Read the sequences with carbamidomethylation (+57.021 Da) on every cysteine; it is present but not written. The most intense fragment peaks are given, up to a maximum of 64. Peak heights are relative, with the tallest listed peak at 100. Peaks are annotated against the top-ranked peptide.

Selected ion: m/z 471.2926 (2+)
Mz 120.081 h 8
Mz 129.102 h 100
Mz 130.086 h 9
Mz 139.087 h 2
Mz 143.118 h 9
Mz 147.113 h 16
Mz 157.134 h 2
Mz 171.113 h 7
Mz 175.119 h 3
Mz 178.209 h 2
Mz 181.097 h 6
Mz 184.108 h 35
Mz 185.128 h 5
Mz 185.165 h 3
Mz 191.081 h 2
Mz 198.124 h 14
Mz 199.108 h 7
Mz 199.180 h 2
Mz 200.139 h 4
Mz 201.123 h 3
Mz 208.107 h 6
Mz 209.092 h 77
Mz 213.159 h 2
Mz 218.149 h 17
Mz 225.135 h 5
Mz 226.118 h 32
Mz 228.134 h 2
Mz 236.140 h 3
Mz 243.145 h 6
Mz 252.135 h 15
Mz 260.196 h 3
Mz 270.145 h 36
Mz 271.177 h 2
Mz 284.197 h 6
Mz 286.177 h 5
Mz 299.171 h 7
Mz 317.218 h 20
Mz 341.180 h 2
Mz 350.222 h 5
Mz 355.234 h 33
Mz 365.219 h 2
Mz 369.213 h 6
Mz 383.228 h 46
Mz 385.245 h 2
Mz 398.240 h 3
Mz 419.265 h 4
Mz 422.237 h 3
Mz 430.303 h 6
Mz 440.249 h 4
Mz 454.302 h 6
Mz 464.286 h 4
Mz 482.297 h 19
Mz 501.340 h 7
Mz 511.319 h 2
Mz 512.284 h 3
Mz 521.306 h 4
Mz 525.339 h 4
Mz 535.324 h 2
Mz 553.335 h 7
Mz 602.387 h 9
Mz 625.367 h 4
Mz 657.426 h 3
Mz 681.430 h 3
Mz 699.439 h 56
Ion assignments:
- 129.102: y1-18
- 699.439: y7
- 383.228: int(PTAI)
- 270.145: int(PTA)
- 355.234: int(AIVA)
- 226.118: b2-17
- 317.218: y3
- 482.297: int(PTAIV)
- 218.149: y2
- 147.113: y1
- 252.135: int(PTA-18)
- 130.086: y1-17
- 602.387: y6
- 553.335: int(PTAIVA)
- 501.340: y5
- 284.197: int(AIV)
- 430.303: y4
- 243.145: b2
- 286.177: int(TAI)
- 350.222: y7^2+
- 225.135: b2-18
- 200.139: y2-18
- 625.367: b6
- 398.240: b8^2+
- 512.284: b5
- 681.430: y7-18
- 201.123: y2-17
- 385.245: int(TAIV)
First choice: NKPTAIVAK [firm, 99%]
Calculated mass: 940.5706 Da; Precursor mass error: +0.1 ppm; Observed mass: 940.571 Da; Order not shown by the fragments: N1-K2

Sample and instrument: Sample conditions: run type: standard. Ion dissociation was performed by HCD. Sample: chemically synthesised peptides.